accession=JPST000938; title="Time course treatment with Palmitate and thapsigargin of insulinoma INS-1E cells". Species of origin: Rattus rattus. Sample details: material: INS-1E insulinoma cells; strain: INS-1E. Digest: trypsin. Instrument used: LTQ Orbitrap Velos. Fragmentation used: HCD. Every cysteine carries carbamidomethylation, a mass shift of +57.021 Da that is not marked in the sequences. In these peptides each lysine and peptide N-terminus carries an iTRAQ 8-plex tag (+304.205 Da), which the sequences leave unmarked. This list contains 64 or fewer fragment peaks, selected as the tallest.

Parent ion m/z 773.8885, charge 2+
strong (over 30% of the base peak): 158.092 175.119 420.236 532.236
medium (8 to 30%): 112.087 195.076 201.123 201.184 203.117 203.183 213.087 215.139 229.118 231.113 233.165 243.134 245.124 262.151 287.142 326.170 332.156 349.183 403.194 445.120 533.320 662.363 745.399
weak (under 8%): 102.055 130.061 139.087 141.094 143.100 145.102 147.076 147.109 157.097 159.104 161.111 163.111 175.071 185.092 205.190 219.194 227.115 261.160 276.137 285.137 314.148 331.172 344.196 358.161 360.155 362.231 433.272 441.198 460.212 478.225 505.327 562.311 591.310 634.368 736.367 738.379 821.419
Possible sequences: {"DIEM[Oxidation]FLESSR": "secure, 99%"}
Modified residues: oxidation on M4
Calculated mass: 1545.7652 Da
Error: -1.8 ppm
Matched intensity: 53%
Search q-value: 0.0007
From protein: Striatin-interacting protein 1 (Strip1, G3V8E2)
Location: 487-496
Residues whose order the peaks leave open: none
Interpreted peaks: 102.055 E immonium; 112.087 R-NH3 immonium; 147.076 internal SS-CO; 158.092 y1-NH3; 175.071 internal SS; 175.119 y1; 215.139 internal IE-CO; 233.165 internal FL-CO; 243.134 internal IE; 245.124 y2-NH3; 261.160 internal FL; 262.151 y2; 331.172 y3-H2O; 332.156 y3-NH3; 349.183 y3; 420.236 b1; 460.212 y4-H2O; 478.225 y4; 505.327 a2; 533.320 b2; 591.310 y5; 634.368 a3; 662.363 b3; 738.379 y6; 745.399 b4-CH4SO; 821.419 y7-CH4SO